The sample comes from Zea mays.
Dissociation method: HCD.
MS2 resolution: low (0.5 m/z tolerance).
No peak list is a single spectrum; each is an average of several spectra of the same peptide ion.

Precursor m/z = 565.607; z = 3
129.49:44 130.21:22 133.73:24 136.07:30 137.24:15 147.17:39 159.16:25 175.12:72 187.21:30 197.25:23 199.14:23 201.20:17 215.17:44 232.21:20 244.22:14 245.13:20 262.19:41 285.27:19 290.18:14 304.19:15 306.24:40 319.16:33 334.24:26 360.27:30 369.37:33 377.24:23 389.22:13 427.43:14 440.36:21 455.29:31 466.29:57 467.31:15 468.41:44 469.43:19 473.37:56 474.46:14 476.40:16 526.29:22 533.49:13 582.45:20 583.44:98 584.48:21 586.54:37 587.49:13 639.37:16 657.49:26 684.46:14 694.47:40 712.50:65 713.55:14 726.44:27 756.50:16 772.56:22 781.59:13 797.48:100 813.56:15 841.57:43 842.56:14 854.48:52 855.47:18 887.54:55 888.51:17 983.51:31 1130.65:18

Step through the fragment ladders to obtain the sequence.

The neutral mass is 1693.799 Da for the 3+ precursor at m/z 565.607.

y series | from C-terminus | start H2O + H+ (19.018):
y1 147.17: +128.15 = K/Q
y2 262.19: +115.02 = D
y3 319.16: +56.97 = G
y4 466.29: +147.13 = F
y6 694.47: +228.18 = possibly D + L/I, or E + V, or M + P, or N + N
y? 854.48: +160.01 = possibly C + G
y? 983.51: +129.03 = E
Final y -> MH+: 711.30 = a gap, left open

Reading the b ions from the N-terminus, with a proton (1.007) as the start:
b? 369.37: +368.36 = a gap, left open
b? 468.41: +99.04 = V
b? 583.44: +115.03 = D
b? 712.50: +129.06 = E
b? 841.57: +129.07 = E
b? 1130.65: +289.08 = possibly C + W

The complement of y 694.47 lies 129.31 from b 1130.65: E
The complement of y 466.29 lies 98.87 from b 1130.65: V

Result: {368.36}VDEE{160.01}EVFGD(K/Q), incomplete where a mass is shown.

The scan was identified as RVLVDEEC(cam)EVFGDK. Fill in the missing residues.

The gap of 368.36 is RVL, calculated 368.254.
The gap of 160.01 is C(cam), calculated 160.031.
The peptide's calculated mass is 1693.798 Da.

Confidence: high, 99%
Peak labels:
147.17,y1
262.19,y2
319.16,y3
466.29,y4
694.47,y6
854.48,y7
983.51,y8
369.37,b3
468.41,b4
583.44,b5
712.50,b6
841.57,b7
1130.65,b9
130.21,y1-NH3
244.22,y2-H2O
684.46,a6
467.31,y4 M+1
469.43,b4 M+1
584.48,b5 M+1
713.55,b6 M+1
842.56,b7 M+1
855.47,y7 M+1